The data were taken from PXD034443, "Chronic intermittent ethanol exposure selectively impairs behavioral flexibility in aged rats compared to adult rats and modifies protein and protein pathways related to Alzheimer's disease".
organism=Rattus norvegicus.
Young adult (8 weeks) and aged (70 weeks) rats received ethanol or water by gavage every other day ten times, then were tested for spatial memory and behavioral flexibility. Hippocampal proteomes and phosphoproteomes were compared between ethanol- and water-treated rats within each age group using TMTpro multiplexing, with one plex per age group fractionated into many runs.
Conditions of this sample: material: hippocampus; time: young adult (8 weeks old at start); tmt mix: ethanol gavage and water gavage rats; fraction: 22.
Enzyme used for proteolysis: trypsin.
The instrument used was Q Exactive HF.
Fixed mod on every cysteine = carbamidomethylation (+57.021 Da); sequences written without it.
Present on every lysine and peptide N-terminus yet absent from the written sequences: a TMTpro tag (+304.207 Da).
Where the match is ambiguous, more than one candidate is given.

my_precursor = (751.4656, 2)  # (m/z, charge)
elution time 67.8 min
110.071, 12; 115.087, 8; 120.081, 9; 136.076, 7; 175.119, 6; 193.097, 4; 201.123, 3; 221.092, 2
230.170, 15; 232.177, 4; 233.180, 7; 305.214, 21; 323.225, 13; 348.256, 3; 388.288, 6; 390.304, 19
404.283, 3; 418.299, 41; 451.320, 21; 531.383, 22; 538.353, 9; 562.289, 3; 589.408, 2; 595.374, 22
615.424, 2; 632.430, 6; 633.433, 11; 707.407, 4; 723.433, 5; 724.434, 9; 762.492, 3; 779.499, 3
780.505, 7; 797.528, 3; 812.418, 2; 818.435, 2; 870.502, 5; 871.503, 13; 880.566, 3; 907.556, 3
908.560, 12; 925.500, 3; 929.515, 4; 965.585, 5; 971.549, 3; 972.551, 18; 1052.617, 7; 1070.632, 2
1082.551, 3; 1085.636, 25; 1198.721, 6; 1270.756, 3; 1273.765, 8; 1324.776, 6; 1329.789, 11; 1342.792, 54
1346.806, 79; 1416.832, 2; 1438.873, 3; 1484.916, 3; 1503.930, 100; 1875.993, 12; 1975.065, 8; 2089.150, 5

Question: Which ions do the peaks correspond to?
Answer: b1 at 418.299, b2 at 531.383, y3 at 595.374, y1 at 451.320, tag ion at 305.214, a1 at 390.304, y2 at 538.353, F immonium at 120.081, b3 at 632.430, y4 at 723.433, y5 at 870.502, b4 at 779.499, y6 at 971.549, b5 at 907.556

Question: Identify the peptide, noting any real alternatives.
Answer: ILTFQGSK (prob. 0.99)

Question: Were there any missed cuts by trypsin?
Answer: No.

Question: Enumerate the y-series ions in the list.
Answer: y1, y2, y3, y4, y5 and y6.